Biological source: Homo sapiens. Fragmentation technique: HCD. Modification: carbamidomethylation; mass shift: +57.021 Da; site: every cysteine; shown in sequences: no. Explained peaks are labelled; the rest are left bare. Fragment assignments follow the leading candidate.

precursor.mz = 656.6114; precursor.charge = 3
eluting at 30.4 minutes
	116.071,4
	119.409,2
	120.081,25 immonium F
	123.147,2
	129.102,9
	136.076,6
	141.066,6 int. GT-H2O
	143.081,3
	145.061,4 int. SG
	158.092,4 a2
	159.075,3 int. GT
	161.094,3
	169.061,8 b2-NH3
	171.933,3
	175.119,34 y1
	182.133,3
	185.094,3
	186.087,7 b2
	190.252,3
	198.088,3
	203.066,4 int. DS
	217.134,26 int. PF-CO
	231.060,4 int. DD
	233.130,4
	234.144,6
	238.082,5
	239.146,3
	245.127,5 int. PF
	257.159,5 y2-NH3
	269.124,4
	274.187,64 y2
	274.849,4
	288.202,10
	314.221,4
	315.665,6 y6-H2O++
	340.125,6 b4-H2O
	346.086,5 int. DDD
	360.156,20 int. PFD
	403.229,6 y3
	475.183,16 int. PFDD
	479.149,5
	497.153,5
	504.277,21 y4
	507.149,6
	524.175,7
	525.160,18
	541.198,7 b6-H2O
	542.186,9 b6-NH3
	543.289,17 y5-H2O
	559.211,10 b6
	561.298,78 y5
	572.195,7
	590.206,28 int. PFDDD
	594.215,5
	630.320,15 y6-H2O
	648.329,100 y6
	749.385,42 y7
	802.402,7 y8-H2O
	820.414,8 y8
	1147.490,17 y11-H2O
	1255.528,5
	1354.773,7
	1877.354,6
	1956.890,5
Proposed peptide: ANGDSNPFDDDATSGTEVR
ID confidence: 0.99
Molecular formula: C78H118N24O36
Theoretical neutral mass: 1966.8141 Da
Mass error: -0.9 ppm
From protein: Protein kinase C and casein kinase substrate in neurons protein 2 (PACSIN2, Q9UNF0)
Taxon: Homo sapiens
Measured neutral mass: 1966.812 Da
Order not fixed by the main ion series: A1-N2, G3-N6, P7-D11